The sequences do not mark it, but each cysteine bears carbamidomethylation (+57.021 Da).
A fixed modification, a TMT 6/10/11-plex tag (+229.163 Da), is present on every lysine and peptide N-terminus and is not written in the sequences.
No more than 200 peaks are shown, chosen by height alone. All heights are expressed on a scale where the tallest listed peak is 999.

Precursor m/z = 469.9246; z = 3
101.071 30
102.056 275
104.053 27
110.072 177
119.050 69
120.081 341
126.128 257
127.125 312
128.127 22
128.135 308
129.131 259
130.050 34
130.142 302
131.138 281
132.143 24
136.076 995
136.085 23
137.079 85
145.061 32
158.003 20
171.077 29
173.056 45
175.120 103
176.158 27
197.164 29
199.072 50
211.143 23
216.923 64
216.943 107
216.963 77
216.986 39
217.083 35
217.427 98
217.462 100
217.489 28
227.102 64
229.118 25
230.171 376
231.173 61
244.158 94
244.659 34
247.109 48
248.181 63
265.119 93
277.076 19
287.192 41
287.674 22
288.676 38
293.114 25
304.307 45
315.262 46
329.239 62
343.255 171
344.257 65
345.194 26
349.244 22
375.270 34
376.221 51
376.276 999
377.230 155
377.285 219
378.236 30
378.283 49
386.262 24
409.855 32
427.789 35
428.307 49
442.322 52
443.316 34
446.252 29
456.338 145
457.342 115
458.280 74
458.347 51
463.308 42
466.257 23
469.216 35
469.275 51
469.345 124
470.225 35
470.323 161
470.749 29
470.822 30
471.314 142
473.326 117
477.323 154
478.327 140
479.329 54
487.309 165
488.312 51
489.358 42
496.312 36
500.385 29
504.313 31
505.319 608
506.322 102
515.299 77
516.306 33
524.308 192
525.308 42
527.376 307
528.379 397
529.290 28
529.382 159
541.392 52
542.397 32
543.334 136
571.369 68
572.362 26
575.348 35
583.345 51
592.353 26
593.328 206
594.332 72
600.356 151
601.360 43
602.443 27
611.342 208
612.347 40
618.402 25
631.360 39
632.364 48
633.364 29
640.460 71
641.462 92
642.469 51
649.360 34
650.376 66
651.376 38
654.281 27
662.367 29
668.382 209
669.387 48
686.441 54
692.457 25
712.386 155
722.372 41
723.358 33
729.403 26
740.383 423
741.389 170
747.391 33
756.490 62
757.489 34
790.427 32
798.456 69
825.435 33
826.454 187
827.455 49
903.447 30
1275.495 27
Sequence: FFSEYEK, 95%
PTMs: only the fixed ones
Elemental formula: C62[13C]8H100N10[15N]2O18
Calculated monoisotopic mass: 1406.7488 Da
Precursor error: +2.3 ppm
Cleavages seen: 5 of 6
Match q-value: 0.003
Protein match: Calcium binding protein 39 (Cab39, A0A0G2JZH0)
Location: 311-317
Taxon: Rattus norvegicus
Precursor neutral mass: 1406.752 Da
Annotated peaks:
Imm-E 102.056
Imm-F 120.081
reporter ion 126.128
reporter ion 127.125
reporter ion 128.127
reporter ion 128.135
reporter ion 129.131
reporter ion 130.142
reporter ion 131.138
reporter ion M+1 132.143
Imm-Y 136.076
Imm-Y M+1 137.079
internal-SE-H2O 199.072
internal-SE 217.083
tag ion 230.171
tag ion M+1 231.173
y2-H2O++ 244.158
y2-H2O++ M+1 244.659
internal-EY-CO 265.119
internal-EY 293.114
a1+ 349.244
y1+ 376.276
y2-H2O+ 487.309
y2-H2O+ M+1 488.312
a2+ 496.312
y2+ 505.319
y2+ M+1 506.322
b2+ 524.308
b2+ M+1 525.308
a3+ 583.345
b3-H2O+ 593.328
b3-H2O+ M+1 594.332
b3+ 611.342
b3+ M+1 612.347
y3-H2O+ 650.376
y3-H2O+ M+1 651.376
y3+ 668.382
y3+ M+1 669.387
a4+ 712.386
b4-H2O+ 722.372
b4+ 740.383
b4+ M+1 741.389
b5+ 903.447

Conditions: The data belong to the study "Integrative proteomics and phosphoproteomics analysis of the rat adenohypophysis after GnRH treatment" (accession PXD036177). Sample source (organism): Rattus norvegicus. Sample details: material: adenohypophysis; multiplexed conditions: negative control and GnRH (gonadorelin) treated. Digestion of the proteins employed trypsin. The fragmentation method was HCD, and the measurements were made on Q Exactive HF.